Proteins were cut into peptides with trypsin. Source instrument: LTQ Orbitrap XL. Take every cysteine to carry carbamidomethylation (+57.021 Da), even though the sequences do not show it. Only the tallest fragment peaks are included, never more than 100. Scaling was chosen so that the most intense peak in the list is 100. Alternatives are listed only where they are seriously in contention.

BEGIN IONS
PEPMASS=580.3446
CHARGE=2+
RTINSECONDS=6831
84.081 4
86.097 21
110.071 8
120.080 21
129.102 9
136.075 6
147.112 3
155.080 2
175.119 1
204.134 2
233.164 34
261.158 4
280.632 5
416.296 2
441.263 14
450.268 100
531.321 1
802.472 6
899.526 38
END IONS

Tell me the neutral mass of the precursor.
1158.675 Da, obtained as 2 × (m/z − 1.00728).

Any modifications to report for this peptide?
No modification to report.

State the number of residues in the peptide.
Length: 10 residues.

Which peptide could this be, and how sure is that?
FIPGTLDKLR
Certainty: 99%

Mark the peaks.
175.12	y1+
416.30	y3+
531.32	y4+
802.47	y7+
899.53	y8+
450.27	y8++
261.16	b2+
441.26	y8-H2O++
233.16	a2+
155.08	internal PG
84.08	immonium K-NH3
86.10	immonium L/I
120.08	immonium F

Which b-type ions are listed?
b2.

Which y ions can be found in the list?
y1, y3, y4, y7 and y8.